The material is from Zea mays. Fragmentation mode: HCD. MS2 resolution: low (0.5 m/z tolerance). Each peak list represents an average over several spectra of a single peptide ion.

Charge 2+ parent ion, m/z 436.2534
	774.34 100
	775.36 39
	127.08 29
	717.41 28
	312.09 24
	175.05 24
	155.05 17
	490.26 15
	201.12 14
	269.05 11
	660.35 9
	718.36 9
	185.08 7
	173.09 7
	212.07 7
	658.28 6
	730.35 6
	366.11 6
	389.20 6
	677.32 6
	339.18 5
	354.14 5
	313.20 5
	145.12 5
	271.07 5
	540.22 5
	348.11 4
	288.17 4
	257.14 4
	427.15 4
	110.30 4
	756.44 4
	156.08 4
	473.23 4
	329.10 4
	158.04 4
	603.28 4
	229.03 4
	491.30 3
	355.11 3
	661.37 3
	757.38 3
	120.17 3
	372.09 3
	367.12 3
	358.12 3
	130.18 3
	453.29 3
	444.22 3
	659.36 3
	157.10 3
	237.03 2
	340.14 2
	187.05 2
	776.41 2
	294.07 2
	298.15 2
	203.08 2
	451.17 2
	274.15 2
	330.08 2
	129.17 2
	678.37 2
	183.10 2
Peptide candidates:
- PGGGITTLR (near certain, 99%)
Modifications: none | Share of listed intensity explained: 62% | From protein: Phosphoenolpyruvate carboxylase 1 (PEP1, P04711) | Taxon: Zea mays | Stretches of unproven order: none
Marked peaks:
	774.34 100 [y(8)+]
	775.36 39 [y(8)+ 13C]
	127.08 29 [a(2)+]
	717.41 28 [y(7)+]
	312.09 24 [?]
	175.05 24 [y(1)+]
	155.05 17 [b(2)+]
	490.26 15 [y(4)+]
	201.12 14 [?]
	269.05 11 [b(4)+]
	660.35 9 [y(6)+]
	718.36 9 [y(7)+ 13C]
	185.08 7 [?]
	173.09 7 [?]
	212.07 7 [b(3)+]
	658.28 6 [?]
	730.35 6 [?]
	366.11 6 [?]
	389.20 6 [y(3)+]
	677.32 6 [?]
	339.18 5 [?]
	354.14 5 [?]
	313.20 5 [?]
	145.12 5 [?]
	271.07 5 [?]
	540.22 5 [?]
	348.11 4 [?]
	288.17 4 [y(2)+]
	257.14 4 [?]
	427.15 4 [?]
	110.30 4 [?]
	756.44 4 [y(8)-H2O+]
	156.08 4 [?]
	473.23 4 [y(4)-NH3+]
	329.10 4 [?]
	158.04 4 [y(1)-NH3+]
	603.28 4 [y(5)+]
	229.03 4 [?]
	491.30 3 [y(4)+ 13C]
	355.11 3 [?]
	661.37 3 [y(6)+ 13C]
	757.38 3 [?]
	120.17 3 [?]
	372.09 3 [?]
	367.12 3 [?]
	358.12 3 [?]
	130.18 3 [?]
	453.29 3 [?]
	444.22 3 [?]
	659.36 3 [?]
	157.10 3 [?]
	237.03 2 [?]
	340.14 2 [?]
	187.05 2 [?]
	776.41 2 [?]
	294.07 2 [?]
	298.15 2 [?]
	203.08 2 [?]
	451.17 2 [?]
	274.15 2 [?]
	330.08 2 [?]
	129.17 2 [?]
	678.37 2 [?]
	183.10 2 [?]